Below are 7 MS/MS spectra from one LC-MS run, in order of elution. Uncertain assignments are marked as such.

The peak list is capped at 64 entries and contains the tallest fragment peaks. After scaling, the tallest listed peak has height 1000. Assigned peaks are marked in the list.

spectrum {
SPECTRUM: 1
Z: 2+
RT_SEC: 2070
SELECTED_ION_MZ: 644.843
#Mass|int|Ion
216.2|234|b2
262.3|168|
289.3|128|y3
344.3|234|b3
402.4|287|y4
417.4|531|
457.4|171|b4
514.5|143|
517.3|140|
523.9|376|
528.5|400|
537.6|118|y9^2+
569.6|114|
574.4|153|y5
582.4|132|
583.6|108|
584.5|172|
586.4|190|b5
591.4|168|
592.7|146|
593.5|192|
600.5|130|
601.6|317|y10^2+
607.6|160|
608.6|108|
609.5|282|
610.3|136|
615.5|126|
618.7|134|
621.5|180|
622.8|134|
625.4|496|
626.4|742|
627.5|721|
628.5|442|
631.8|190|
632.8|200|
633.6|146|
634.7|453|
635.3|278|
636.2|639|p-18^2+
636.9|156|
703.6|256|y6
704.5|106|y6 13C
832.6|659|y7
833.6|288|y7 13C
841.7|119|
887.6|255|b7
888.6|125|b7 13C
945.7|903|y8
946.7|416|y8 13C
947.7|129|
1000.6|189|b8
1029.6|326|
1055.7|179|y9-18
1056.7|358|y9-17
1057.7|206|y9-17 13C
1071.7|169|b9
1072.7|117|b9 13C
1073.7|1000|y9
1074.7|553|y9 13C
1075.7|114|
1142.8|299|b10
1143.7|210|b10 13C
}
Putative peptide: SKQLEED[+57.0215]IAAK
Confidence: low, 40%
Competing matches: SKQLEE[+57.0215]DIAAK [very low, 35%]
Too few site-determining ions to place the modification firmly.

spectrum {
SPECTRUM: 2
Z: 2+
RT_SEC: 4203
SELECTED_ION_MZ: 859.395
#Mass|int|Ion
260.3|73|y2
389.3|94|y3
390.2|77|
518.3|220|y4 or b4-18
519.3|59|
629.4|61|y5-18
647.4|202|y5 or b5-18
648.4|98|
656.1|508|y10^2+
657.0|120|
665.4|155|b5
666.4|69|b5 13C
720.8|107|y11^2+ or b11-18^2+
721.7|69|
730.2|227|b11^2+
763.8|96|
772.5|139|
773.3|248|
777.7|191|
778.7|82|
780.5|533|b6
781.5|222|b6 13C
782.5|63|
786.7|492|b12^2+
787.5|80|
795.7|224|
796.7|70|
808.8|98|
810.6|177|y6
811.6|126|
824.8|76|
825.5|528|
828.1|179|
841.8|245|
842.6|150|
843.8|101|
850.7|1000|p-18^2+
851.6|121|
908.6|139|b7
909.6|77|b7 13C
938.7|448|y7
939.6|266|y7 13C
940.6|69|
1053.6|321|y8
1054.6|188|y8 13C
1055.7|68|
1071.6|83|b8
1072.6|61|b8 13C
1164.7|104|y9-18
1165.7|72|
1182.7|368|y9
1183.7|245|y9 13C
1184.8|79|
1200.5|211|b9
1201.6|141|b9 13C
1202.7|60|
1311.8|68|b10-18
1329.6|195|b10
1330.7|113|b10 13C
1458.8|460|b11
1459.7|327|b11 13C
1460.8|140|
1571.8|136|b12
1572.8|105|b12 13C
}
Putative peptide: [+27.9949]-YSEKEDKYEEEIK
Confidence: fairly high, 90%
Competing matches: none close
Explained intensity: 69% | Backbone bonds with an ion: 10 of 12

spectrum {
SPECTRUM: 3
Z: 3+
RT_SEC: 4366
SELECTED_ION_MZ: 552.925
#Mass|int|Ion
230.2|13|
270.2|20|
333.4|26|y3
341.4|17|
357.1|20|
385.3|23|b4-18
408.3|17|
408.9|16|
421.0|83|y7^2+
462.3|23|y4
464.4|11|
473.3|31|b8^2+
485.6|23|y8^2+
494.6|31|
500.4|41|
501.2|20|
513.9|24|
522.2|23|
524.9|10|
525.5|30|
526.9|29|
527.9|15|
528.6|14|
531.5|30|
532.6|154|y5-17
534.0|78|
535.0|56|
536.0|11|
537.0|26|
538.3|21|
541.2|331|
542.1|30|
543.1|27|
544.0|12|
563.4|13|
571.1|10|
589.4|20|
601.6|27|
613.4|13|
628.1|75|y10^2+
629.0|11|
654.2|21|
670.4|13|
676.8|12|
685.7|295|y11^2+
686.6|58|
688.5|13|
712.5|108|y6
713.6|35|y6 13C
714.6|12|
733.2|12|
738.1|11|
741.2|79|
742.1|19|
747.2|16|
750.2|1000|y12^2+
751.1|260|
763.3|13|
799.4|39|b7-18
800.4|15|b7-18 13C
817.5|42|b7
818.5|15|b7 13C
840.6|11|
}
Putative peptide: GTEDE[+57.0215]VEKYSESVK
Confidence: low, 50%
Competing matches: GTED[+57.0215]EVEKYSESVK [very low, 10%]; GTEDEVE[+57.0215]KYSESVK [very low, 10%]
Too few site-determining ions to place the modification firmly.

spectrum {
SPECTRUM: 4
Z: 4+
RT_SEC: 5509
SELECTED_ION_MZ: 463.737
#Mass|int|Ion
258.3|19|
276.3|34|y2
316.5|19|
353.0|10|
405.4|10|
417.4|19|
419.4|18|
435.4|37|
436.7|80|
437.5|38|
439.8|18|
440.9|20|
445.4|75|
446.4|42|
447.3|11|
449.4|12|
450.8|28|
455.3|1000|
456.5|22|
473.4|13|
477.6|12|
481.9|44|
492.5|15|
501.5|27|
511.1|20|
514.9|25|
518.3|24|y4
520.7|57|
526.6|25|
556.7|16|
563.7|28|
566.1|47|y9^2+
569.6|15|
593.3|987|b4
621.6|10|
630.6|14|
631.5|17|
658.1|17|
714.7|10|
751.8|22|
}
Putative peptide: [+57.0215]-EDKYEEEIKLLEEK
Confidence: very low, 20%
Competing matches: ED[+57.0215]KYEEEIKLLEEK [very low, 20%]; E[+57.0215]DKYEEEIKLLEEK [very low, 15%]; EDKYE[+57.0215]EEIKLLEEK [very low, 10%]
Too few site-determining ions to place the modification firmly.

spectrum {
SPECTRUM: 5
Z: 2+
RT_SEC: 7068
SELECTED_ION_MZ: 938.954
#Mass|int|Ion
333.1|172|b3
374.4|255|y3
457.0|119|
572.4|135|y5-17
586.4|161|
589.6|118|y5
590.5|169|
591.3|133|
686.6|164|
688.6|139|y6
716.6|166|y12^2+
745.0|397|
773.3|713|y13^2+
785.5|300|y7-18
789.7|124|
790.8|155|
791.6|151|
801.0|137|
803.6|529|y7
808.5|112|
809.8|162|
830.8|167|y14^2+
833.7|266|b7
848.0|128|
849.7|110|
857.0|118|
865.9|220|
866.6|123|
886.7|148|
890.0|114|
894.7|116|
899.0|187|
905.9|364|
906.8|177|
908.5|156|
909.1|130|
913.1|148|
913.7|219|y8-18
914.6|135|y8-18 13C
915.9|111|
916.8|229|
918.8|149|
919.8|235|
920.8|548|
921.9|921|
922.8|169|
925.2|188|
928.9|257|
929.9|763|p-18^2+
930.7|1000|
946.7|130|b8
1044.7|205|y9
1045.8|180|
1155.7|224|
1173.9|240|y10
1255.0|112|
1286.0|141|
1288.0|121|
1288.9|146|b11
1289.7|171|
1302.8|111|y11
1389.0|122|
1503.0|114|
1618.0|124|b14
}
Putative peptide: C[+57.0215]GDLEEELKN[+0.9840]VTNNLK
Confidence: low, 55%
Competing matches: C[+57.0215]GDLEEELKNVTNN[+0.9840]LK [very low, 20%]; C[+57.0215]GDLEEELKNVTN[+0.9840]NLK [very low, 20%]
Too few site-determining ions to place the modification firmly.

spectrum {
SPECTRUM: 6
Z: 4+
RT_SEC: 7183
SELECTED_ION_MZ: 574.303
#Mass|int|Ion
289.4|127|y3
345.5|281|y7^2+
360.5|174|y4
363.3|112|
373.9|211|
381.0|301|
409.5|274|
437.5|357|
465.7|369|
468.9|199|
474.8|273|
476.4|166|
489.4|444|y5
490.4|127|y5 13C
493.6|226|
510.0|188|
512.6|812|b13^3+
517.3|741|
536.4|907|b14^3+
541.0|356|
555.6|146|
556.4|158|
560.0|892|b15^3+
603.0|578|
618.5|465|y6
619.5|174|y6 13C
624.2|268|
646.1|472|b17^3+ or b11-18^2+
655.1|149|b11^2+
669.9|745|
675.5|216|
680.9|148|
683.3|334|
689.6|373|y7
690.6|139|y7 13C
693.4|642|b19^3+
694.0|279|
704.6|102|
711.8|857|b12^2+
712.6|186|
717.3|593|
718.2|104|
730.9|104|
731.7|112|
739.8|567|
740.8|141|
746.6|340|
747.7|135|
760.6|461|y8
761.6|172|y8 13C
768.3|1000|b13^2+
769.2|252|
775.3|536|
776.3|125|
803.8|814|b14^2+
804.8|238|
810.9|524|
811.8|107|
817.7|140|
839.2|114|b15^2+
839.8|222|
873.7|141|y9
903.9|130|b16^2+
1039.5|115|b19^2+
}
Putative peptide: VLE[+57.0215]ELHKAEDSLLAAEEAAAK
Confidence: very low, 10%
Competing matches: VLEE[+57.0215]LHKAEDSLLAAEEAAAK [very low, 10%]; VLEELHKAED[+57.0215]SLLAAEEAAAK [very low, 5%]; VLEELHKAE[+57.0215]DSLLAAEEAAAK [very low, 5%]
Too few site-determining ions to place the modification firmly.

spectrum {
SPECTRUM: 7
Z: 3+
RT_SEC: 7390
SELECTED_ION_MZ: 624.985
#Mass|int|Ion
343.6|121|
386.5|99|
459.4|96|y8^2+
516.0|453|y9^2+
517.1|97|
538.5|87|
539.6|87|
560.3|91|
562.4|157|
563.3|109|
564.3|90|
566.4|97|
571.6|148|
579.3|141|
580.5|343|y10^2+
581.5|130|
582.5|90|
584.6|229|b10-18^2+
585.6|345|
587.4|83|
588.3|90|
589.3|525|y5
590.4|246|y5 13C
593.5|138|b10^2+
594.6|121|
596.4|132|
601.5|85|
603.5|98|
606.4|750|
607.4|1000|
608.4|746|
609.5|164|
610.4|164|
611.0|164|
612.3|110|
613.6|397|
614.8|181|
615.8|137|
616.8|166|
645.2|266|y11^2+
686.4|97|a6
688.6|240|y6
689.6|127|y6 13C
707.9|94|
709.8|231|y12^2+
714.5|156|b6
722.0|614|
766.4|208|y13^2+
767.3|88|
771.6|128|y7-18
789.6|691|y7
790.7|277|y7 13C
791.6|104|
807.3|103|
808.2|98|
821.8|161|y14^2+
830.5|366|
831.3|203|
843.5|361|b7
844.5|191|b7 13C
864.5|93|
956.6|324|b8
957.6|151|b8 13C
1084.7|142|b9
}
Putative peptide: C[+57.0215]AE[-18.0106]LEEELKTVTNNLK
Confidence: medium, 75%
Competing matches: C[+57.0215]AELE[-18.0106]EELKTVTNNLK [very low, 5%]
Too few site-determining ions to place the modification firmly.

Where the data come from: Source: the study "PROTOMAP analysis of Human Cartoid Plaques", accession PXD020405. Sample source (organism): Homo sapiens. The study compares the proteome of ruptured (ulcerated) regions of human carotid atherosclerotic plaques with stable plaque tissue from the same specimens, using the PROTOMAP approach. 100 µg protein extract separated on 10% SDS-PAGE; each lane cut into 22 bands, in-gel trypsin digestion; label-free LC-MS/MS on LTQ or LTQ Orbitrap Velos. Sample details: material: carotid atherosclerotic plaque tissue; clinical group: carotid atherosclerosis; method: SDS-PAGE in-gel tryptic digest, label-free LC-MS/MS; fraction: gel band 14. The digesting enzyme was trypsin. MS/MS fragmentation: CID. Low-resolution MS/MS; allow 0.5 m/z on fragment masses.